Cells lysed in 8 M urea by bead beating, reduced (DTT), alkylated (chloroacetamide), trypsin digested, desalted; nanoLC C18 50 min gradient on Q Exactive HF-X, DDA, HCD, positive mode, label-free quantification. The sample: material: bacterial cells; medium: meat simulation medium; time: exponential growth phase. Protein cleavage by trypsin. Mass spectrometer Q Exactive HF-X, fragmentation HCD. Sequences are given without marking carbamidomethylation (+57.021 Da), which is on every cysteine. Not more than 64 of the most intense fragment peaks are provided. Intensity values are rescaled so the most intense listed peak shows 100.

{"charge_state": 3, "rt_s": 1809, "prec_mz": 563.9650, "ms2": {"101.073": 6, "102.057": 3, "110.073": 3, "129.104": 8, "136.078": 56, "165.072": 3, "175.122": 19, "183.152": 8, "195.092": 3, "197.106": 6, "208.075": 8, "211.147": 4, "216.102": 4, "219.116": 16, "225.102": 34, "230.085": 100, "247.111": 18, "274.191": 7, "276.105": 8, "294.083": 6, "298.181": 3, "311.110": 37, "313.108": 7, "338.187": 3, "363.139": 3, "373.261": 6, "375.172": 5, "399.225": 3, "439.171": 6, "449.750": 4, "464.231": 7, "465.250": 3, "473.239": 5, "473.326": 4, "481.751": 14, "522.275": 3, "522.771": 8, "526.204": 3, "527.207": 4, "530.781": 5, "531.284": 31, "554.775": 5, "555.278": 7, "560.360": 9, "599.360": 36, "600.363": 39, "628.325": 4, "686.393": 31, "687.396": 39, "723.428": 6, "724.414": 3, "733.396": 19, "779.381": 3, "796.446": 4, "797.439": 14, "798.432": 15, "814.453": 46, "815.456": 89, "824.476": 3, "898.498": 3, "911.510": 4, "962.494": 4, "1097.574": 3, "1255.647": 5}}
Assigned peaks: 175.122 = y1 | 473.326 = y4 | 560.360 = y5 | 723.428 = y6 | 824.476 = y7 | 911.510 = y8 | 1097.574 = y10 | 1255.647 = y12 | 628.325 = y12++ | 733.396 = y14++ | 225.102 = b2 | 522.275 = b5 | 779.381 = b8 | 197.106 = a2 | 216.102 = SAG internal | 298.181 = PLS internal | 102.057 = imm(E) | 110.073 = imm(H) | 136.078 = imm(Y)
Ranked matches:
1. SHPLSAGESTYSGIKR (almost certain, 99%)
Modifications: none
Elemental formula: C72H116N22O25
Explained intensity: 22%
Order not fixed by the main ion series: S1-H2, P3-L4, G7-E8, G13-K15
Apparently also in the isolation window: YM(ox)QSPEVVR, 2+, precursor 562.78. Ions: 274.191 = y2 | 311.110 = b2 | 373.261 = y3 | 439.171 = b3 | 526.204 = b4 | 599.360 = y5 | 686.393 = y6 | 814.453 = y7